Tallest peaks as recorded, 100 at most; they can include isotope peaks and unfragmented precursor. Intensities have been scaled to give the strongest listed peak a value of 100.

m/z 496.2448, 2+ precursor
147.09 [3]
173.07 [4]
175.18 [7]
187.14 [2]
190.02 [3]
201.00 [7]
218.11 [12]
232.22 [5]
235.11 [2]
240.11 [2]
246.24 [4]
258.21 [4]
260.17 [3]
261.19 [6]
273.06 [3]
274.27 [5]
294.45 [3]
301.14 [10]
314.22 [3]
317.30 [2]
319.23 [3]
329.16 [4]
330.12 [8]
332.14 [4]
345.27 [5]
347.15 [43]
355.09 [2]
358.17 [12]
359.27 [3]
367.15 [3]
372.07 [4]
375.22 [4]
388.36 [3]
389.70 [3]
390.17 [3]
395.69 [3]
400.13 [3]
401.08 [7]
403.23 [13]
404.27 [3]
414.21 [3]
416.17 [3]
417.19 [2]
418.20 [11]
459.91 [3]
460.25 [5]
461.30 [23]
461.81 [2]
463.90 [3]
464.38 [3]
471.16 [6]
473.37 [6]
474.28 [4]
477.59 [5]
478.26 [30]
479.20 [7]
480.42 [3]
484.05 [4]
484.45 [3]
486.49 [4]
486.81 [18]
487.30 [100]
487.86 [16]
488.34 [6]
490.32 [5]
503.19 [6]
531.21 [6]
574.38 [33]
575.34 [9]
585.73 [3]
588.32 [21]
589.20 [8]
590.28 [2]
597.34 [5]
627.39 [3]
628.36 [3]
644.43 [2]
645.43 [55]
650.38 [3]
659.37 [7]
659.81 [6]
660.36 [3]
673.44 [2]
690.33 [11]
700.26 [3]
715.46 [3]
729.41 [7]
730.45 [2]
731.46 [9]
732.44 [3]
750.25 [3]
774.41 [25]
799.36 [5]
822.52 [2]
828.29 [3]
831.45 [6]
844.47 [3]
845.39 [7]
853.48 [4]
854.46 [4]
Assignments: 147.09: y1 +K | 246.24: y2 +V | 461.30: y4 +NT | 574.38: y5 +L | 645.43: y6 +A | 774.41: y7 +E | 831.45: y8 +G | 218.11: b2 +C(cam)G | 347.15: b3 +E | 418.20: b4 +A | 531.21: b5 +L | 845.39: b8 +NTV | 400.13: b4-H2O | 319.23: a3 | 487.30: p-H2O(2+) | 575.34: y5 iso1
What it could be:
#1 C(cam)GEALNTVK - almost certain
Formula: C40H70N12O15S | Share of listed intensity explained: 44% | Cleavages seen: 7 of 8 | Protein match: ABC transporter domain-containing protein (AB1Y20_005507, A0AB34J6F6) | Protein's organism: Prymnesium parvum | Precursor neutral mass: 990.475 Da

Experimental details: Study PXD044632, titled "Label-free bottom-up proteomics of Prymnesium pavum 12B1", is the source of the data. Sample source (organism): Prymnesium parvum. Recorded for this sample: strain: 12B1; material: lyophilized cell pellet; extract: tryptic peptides (urea/SDS lysate). Protease for the digest: trypsin. Fragmentation: CID; instrument: Orbitrap Fusion. The fragment scans are low resolution (about ±0.5 m/z).